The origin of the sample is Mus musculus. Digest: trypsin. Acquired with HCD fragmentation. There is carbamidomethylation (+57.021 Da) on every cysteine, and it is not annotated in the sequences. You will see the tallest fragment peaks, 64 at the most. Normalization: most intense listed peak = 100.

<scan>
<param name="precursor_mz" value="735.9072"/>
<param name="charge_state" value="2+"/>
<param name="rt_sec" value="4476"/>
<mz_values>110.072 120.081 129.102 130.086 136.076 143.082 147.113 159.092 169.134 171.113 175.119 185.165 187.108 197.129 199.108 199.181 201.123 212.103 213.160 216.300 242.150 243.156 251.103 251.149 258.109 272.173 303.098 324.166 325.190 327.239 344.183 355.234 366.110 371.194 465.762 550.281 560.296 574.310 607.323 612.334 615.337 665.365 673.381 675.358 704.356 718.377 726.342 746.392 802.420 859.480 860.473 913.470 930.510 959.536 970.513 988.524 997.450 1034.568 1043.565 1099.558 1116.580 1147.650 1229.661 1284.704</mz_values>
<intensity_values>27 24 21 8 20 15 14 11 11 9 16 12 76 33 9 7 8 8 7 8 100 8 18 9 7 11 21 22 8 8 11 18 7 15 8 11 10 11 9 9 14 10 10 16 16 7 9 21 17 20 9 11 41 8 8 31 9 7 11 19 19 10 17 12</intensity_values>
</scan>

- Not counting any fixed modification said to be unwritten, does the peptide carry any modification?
  No, there is none to report.

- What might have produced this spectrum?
  AAVLQELATHLHPA [99%]

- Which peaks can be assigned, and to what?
  b3 at 242.15; y2 at 187.11; y9 at 988.52; imm(H) at 110.07; y3 at 324.17; y7 at 746.39; y8 at 859.48; y10 at 1116.58; y10-NH3 at 1099.56; b4 at 355.23; y11 at 1229.66; y6 at 675.36; b2 at 143.08; LQE internal at 371.19; y11++ at 615.34; VL-CO internal at 185.17; b12 at 1284.70; y5 at 574.31; y10-NH3++ at 550.28; b11 at 1147.65; HL internal at 251.15; b6 at 612.33; AV internal at 171.11; y9-H2O at 970.51; a4 at 327.24; VL internal at 213.16; QE internal at 258.11; b10 at 1034.57

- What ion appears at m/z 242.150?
  The peak at m/z 242.150 belongs to b3, i.e. the first 3 residues (AAV), charge 1+.

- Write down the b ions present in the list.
  b2, b3, b4, b6, b10, b11 and b12.